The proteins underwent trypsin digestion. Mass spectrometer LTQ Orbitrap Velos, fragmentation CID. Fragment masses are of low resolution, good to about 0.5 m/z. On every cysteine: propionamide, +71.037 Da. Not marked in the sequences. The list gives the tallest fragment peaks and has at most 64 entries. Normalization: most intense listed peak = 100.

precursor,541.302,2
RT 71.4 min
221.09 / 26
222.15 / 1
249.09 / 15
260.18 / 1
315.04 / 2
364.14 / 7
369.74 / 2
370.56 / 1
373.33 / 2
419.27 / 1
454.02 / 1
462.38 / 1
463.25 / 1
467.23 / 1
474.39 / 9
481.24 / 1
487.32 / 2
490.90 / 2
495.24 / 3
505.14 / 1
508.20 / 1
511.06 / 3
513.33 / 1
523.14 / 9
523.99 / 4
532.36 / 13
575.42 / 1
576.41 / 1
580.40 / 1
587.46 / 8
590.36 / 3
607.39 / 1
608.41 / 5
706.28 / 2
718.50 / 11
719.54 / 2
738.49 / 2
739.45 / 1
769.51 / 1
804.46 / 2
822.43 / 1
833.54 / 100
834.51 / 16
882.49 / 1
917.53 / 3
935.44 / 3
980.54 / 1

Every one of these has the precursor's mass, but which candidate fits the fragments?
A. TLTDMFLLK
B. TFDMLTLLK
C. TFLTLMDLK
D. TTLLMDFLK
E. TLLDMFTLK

The peptide is TFDMLTLLK (B). Compare the matched b and y ions: 6 for A, 14 for B, 9 for C, 5 for D and 6 for E.

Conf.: firm
Explained peaks: 833.54 -> y7 | 221.09 -> a2 | 834.51 -> y7 13C | 249.09 -> b2 | 532.36 -> precursor-H2O++ | 718.50 -> y6 | 474.39 -> y4 | 587.46 -> y5 | 364.14 -> b3 | 608.41 -> b5 | 917.53 -> b8-H2O | 935.44 -> b8 | 495.24 -> b4 | 590.36 -> b5-H2O | 373.33 -> y3 | 490.90 -> y8++ | 719.54 -> y6 13C